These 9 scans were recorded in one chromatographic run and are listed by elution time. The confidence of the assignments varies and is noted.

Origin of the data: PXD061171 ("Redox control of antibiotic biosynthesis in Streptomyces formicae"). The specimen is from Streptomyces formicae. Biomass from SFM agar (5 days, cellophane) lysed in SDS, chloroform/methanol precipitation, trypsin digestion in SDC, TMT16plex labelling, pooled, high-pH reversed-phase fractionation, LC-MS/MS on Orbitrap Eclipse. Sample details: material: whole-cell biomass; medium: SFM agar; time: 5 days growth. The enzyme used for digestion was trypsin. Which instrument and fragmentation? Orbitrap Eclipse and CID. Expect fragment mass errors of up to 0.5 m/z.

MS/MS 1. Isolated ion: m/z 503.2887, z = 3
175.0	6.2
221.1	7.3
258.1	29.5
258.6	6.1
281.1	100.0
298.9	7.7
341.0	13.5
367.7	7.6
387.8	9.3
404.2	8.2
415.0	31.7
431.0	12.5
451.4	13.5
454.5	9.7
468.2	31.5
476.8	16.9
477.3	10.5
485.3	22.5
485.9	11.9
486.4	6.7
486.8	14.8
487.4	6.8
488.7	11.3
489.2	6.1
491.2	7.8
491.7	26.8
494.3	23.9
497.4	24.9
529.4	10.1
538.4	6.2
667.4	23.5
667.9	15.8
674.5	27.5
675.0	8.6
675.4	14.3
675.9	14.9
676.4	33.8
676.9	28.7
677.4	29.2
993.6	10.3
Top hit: (+304.21)-VTTSQGDALRR (likely)
Assignments:
y1	175.0
y4 2+	258.1
b1	404.2
b7	993.6
b10 2+	667.4
b2-H2O	487.4
b6-H2O 2+	431.0
a2	477.3

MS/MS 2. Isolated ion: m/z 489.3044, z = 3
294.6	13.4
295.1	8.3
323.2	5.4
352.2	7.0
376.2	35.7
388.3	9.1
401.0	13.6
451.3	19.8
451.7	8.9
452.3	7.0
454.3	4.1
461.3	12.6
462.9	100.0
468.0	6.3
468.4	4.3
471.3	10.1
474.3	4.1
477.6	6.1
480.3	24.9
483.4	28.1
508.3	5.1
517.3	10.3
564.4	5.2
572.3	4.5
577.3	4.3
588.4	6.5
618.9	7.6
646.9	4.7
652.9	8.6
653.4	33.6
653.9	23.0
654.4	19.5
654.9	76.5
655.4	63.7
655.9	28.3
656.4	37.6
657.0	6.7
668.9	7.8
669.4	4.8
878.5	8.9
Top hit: none found

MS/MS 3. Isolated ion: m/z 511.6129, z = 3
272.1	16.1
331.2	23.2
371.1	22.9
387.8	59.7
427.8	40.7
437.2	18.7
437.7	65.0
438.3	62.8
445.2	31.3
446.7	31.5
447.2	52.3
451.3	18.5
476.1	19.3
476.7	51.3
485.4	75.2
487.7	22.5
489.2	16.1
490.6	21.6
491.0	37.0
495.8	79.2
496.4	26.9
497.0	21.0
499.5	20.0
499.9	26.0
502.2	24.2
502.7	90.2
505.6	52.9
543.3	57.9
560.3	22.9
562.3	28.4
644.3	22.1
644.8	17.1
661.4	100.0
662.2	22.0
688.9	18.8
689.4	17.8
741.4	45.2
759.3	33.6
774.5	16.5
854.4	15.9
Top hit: none found

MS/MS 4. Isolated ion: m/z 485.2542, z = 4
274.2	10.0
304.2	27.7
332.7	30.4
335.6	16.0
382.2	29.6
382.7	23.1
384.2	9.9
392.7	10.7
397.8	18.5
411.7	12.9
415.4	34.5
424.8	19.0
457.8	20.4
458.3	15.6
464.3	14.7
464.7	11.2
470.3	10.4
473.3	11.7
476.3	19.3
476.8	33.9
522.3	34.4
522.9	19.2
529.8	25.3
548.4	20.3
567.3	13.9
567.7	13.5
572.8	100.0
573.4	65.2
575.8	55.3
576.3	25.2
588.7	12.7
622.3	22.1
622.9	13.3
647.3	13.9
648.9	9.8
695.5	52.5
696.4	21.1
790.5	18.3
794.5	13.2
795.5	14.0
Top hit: not identified

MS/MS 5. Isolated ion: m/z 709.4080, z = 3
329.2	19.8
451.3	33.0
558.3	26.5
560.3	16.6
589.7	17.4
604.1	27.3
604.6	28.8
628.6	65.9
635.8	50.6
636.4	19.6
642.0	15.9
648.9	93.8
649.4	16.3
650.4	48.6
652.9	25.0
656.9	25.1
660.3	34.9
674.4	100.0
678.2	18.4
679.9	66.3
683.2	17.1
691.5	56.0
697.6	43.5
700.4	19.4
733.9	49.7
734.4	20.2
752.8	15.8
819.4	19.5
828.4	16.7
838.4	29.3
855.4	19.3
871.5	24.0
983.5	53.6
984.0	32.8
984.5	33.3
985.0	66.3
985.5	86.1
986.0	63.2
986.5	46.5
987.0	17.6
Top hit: (+304.21)-LLELRPGGDAAYDK(+304.21) (unlikely)
Assignments:
y1	451.3
y5	871.5
y11 2+	733.9
y13 2+	855.4
b3	660.3
b9 2+	628.6
b13 2+	838.4

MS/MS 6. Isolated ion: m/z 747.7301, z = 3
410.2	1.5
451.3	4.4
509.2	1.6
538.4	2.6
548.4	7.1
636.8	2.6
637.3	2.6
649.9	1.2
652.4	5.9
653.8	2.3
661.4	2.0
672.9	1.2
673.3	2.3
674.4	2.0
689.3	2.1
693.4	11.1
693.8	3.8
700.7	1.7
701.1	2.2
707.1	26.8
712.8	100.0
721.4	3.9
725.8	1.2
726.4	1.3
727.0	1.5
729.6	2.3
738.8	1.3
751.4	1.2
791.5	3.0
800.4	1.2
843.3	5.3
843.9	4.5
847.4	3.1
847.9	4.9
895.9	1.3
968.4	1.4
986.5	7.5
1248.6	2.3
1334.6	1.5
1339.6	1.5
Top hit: no peptide assigned

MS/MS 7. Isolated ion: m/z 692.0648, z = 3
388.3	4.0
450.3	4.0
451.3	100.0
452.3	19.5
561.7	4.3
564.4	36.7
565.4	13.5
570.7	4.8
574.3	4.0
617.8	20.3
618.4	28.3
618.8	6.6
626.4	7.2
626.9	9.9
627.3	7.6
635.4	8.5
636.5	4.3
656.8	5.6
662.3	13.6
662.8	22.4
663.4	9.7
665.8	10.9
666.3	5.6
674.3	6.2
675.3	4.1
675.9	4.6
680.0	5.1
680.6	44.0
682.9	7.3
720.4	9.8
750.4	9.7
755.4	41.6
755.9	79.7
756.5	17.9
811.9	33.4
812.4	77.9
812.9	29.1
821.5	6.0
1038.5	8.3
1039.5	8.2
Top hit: (+304.21)-SMSLDTVTLADALK(+304.21) via the M+1 peak (probable)
Elemental formula: C78[13C]14H159N17[15N]4O29S
Assignments:
y1	451.3
y2	564.4
y3	635.4
y4	750.4
y5	821.5
y10 2+	675.9
b7	1038.5
b9 2+	626.9
b10 2+	662.8
b12 2+	755.4
b13 2+	811.9
b9-H2O 2+	617.8
y9 2+ or y3-NH3	618.4
y1 iso1	452.3
y2 iso1	565.4
y3 iso1	636.5

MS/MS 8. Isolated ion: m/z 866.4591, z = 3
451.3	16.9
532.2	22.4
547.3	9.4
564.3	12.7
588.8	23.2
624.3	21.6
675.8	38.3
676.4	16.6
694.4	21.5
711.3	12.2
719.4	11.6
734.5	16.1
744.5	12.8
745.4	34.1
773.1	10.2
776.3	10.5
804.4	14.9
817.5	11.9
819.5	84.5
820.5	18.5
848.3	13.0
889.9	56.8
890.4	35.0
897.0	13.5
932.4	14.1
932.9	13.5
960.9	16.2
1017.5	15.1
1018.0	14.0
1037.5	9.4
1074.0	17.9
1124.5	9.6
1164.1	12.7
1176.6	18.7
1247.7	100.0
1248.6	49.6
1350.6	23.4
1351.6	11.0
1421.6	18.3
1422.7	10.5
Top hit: none found

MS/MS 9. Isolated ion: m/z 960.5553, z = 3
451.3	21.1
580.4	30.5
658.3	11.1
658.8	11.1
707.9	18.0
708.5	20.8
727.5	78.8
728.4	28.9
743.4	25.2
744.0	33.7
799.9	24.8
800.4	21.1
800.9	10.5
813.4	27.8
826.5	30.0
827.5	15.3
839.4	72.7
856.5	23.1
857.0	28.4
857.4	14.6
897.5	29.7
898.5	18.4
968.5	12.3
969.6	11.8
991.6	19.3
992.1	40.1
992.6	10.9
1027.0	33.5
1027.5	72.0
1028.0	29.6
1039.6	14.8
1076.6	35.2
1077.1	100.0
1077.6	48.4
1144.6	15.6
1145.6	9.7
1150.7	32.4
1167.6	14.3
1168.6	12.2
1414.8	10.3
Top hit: unidentified